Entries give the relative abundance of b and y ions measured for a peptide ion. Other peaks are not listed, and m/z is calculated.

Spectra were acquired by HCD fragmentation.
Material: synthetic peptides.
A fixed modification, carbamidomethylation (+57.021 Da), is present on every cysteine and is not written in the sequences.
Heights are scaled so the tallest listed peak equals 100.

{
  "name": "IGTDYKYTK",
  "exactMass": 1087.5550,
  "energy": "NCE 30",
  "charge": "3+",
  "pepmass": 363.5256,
  "peak_list": [[411.224,100.0,"y3+"],[817.409,78.7,"y6+"],[147.113,58.5,"y1+"],[702.382,58.2,"y5+"],[539.319,55.6,"y4+"],[351.695,49.6,"y5++"],[248.160,47.1,"y2+"],[488.243,41.0,"y8++"],[459.732,25.9,"y7++"],[409.208,22.5,"y6++"],[171.113,18.0,"b2+"],[421.208,9.9,"b7++"],[387.187,5.6,"b4+"],[272.160,4.5,"b3+"],[270.163,1.9,"y4++"]]
}

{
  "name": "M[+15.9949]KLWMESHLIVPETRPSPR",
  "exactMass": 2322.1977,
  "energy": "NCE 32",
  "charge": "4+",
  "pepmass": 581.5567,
  "peak_list": [[576.330,100.0,"y10++"],[632.872,86.2,"y11++"],[357.206,66.9,"y6++"],[683.363,48.2,"y17+++"],[645.668,43.4,"y16+++"],[470.254,41.3,"y8++"],[519.788,35.5,"y9++"],[874.959,26.6,"y15++"],[175.119,25.6,"y1+"],[809.439,23.5,"y14++"],[583.642,22.4,"y15+++"],[744.918,20.8,"y13++"],[701.402,19.7,"y12++"],[496.948,18.5,"y13+++"],[389.222,14.4,"b3+"],[456.257,13.2,"y4+"],[276.138,13.1,"b2+"],[726.061,11.4,"y18+++"],[586.783,11.1,"b9++"],[643.325,8.9,"b10++"],[530.241,8.0,"b8++"],[272.172,7.0,"y2+"],[467.937,6.7,"y12+++"],[939.501,6.6,"y8+"]]
}

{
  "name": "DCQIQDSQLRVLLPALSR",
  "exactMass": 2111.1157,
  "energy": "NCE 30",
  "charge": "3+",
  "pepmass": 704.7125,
  "peak_list": [[798.465,100.0,"y14++"],[855.007,65.0,"y15++"],[919.036,41.3,"y16++"],[734.436,33.0,"y13++"],[676.922,32.9,"y12++"],[276.065,27.1,"b2+"],[404.123,25.8,"b3+"],[543.325,18.8,"y5+"],[656.409,7.5,"y6+"],[517.208,5.6,"b4+"],[769.493,4.4,"y7+"],[175.119,4.0,"y1+"],[512.835,3.8,"y9++"],[569.377,3.6,"y10++"],[633.406,3.3,"y11++"],[272.166,3.0,"y5++"],[868.561,2.7,"y8+"],[622.788,1.8,"b10++"],[446.272,0.8,"y4+"],[262.151,0.7,"y2+"],[672.322,0.5,"b11++"]]
}

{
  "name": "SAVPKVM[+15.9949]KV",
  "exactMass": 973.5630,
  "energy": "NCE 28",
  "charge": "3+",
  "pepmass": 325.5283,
  "peak_list": [[359.220,100.0,"y6++"],[717.433,35.8,"y6+"],[159.076,26.2,"b2+"],[620.380,22.9,"y5+"],[492.285,18.1,"y4+"],[393.217,12.1,"y3+"],[246.181,9.7,"y2+"],[408.754,7.8,"y7++"],[310.694,5.2,"y5++"],[118.086,4.4,"y1+"],[258.145,1.2,"b3+"]]
}

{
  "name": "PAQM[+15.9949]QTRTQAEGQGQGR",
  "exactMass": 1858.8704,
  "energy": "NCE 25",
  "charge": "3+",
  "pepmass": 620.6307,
  "peak_list": [[846.398,100.0,"y15++"],[881.916,73.1,"y16++"],[782.368,53.7,"y14++"],[708.851,46.7,"y13++"],[565.275,37.7,"b10++"],[629.796,34.5,"b11++"],[529.756,32.4,"b9++"],[169.097,28.4,"b2+"],[602.300,26.4,"y6+"],[644.821,22.8,"y12++"],[802.380,20.7,"y8+"],[297.156,19.2,"b3+"],[731.343,18.2,"y7+"],[594.297,17.0,"y11++"],[417.220,16.6,"y4+"],[415.203,14.8,"b7++"]]
}

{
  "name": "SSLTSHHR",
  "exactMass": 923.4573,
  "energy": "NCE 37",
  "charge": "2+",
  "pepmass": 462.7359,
  "peak_list": [[637.316,100.0,"y5+"],[175.119,75.7,"y1+"],[536.269,55.8,"y4+"],[312.178,35.0,"y2+"],[449.237,27.9,"y3+"],[750.401,25.7,"y6+"],[175.071,25.4,"b2+"],[319.162,16.8,"y5++"],[375.704,11.0,"y6++"],[268.638,5.4,"y4++"],[419.220,3.5,"y7++"]]
}

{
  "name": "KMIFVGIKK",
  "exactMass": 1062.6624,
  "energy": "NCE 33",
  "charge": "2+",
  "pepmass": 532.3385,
  "peak_list": [[804.534,100.0,"y7+"],[935.575,95.4,"y8+"],[147.113,68.3,"y1+"],[691.450,54.3,"y6+"],[275.208,38.4,"y2+"],[445.313,30.4,"y4+"],[544.382,25.6,"y5+"],[373.227,18.9,"b3+"],[789.469,18.3,"b7+"],[260.143,14.7,"b2+"],[520.295,11.9,"b4+"],[388.292,10.7,"y3+"],[676.385,10.0,"b6+"],[619.364,6.8,"b5+"]]
}

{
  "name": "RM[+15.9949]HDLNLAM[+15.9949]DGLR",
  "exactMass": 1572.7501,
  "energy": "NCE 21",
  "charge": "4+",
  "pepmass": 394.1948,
  "peak_list": [[392.182,100.0,"b6++"],[448.724,74.9,"b7++"],[460.251,37.5,"y4+"],[607.287,31.2,"y5+"],[484.243,29.9,"b8++"],[345.224,20.6,"y3+"],[304.144,6.8,"b2+"],[304.147,6.8,"y5++"],[783.357,5.8,"b6+"],[323.164,4.6,"b8+++"],[288.203,4.0,"y2+"],[175.119,3.7,"y1+"],[278.618,3.3,"b4++"],[335.160,3.3,"b5++"],[372.176,3.2,"b9+++"],[557.760,1.8,"b9++"],[339.666,1.7,"y6++"],[221.105,1.7,"b3++"],[556.230,1.4,"b4+"],[669.314,1.3,"b5+"],[441.203,1.2,"b3+"],[230.629,1.0,"y4++"],[678.324,0.9,"y6+"],[299.485,0.5,"b7+++"],[410.518,0.4,"b10+++"],[396.208,0.3,"y7++"],[173.116,0.2,"y3++"]]
}

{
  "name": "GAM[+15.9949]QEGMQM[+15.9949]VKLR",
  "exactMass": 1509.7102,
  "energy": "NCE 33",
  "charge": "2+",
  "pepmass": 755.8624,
  "peak_list": [[978.522,100.0,"y8+"],[276.101,80.3,"b3+"],[175.119,63.7,"y1+"],[1107.565,50.5,"y9+"],[288.203,49.8,"y2+"],[416.298,43.2,"y3+"],[1235.624,36.1,"y10+"],[790.460,26.6,"y6+"],[515.366,23.2,"y4+"],[533.202,17.0,"b5+"],[662.402,16.0,"y5+"],[404.160,12.7,"b4+"],[618.315,12.5,"y10++"],[921.501,12.1,"y7+"],[129.066,8.2,"b2+"],[489.765,8.1,"y8++"],[554.286,6.6,"y9++"],[590.224,3.7,"b6+"]]
}

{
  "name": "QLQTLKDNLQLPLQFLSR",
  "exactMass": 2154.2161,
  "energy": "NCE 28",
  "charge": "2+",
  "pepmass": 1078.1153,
  "peak_list": [[860.499,100.0,"y7+"],[973.583,41.0,"y8+"],[1443.795,35.6,"y12+"],[1101.641,29.6,"y9+"],[957.544,26.8,"y16++"],[175.119,21.9,"y1+"],[1295.732,21.3,"b11+"],[1571.890,21.3,"y13+"],[1328.769,21.3,"y11+"],[1214.726,16.1,"y10+"],[893.515,14.0,"y15++"],[1054.589,12.9,"b9+"],[522.303,7.9,"y4+"],[827.462,7.6,"b7+"],[941.505,6.7,"b8+"],[370.208,6.7,"b3+"],[786.449,6.4,"y13++"],[650.362,5.2,"y5+"],[262.151,5.1,"y2+"],[242.150,4.8,"b2+"],[375.235,4.6,"y3+"]]
}